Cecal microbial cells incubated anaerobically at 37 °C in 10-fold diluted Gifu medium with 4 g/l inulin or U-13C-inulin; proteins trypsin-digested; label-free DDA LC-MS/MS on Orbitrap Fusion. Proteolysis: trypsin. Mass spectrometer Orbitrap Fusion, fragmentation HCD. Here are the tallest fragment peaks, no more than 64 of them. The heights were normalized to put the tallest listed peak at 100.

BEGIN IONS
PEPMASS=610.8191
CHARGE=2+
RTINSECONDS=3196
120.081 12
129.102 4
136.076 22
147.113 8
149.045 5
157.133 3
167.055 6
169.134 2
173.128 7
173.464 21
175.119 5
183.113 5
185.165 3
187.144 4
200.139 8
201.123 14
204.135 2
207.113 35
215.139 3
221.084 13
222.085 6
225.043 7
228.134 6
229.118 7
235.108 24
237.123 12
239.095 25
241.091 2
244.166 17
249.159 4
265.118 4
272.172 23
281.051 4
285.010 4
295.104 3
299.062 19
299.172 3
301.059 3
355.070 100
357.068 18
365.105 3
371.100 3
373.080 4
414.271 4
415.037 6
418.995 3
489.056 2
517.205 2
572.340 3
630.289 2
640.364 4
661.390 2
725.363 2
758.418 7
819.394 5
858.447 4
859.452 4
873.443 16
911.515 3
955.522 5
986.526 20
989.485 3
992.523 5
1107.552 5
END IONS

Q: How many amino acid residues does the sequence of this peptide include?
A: 10 amino acid residues.

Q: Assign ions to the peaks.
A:
mz,ion
147.113,y1 +K
244.166,y2 +P
572.340,y5 +NTL
758.418,y6 +W
873.443,y7 +D
986.526,y8 +I
235.108,b2 +AY
129.102,y1-H2O
207.113,a2
517.205,internal-DWNT
136.076,immonium Y

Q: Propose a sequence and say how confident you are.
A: AYIDWNTLPK, confident, 99%

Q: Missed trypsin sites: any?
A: There are none.

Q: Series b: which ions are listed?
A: b2.

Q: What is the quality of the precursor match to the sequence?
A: Against the calculated m/z of 610.8191, the error is -0.1 ppm.

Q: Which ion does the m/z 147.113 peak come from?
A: m/z 147.113 is due to y1, that is, the last residue (K), charge 1+.